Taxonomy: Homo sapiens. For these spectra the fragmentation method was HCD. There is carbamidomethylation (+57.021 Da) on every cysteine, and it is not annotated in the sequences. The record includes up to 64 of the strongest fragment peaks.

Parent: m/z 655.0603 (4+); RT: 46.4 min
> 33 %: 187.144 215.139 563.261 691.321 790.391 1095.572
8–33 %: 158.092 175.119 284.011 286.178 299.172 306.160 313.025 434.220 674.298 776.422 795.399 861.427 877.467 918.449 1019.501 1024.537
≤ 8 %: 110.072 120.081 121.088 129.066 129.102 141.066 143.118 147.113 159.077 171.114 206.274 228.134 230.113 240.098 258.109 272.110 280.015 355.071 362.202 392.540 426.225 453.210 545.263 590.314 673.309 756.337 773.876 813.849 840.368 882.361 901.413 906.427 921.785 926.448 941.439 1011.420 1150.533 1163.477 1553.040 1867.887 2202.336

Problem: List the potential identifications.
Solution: LTHIGSGEMGAGDGLAMTGAVQEQMR
Chance of being right: 0.99

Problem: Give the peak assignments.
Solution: 691.321 y5, 563.261 y4, 187.144 a2, 215.139 b2, 790.391 y6, 795.399 b8, 918.449 y8, 175.119 y1, 434.220 y3, 674.298 y5-NH3, 1019.501 y9, 306.160 y2, 158.092 y1-NH3, 861.427 y7, 299.172 internal AVQ, 1150.533 y10, 228.134 internal VQ, 230.113 internal TGA, 926.448 b9, 673.309 y5-H2O, 143.118 internal IG-CO, 901.413 y8-NH3, 240.098 internal QE-H2O, 171.114 internal IG, 129.066 internal GA, 258.109 internal QE, 141.066 internal TG-H2O, 110.072 immonium H, 159.077 internal TG

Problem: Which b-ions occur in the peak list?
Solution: b2, b8 and b9.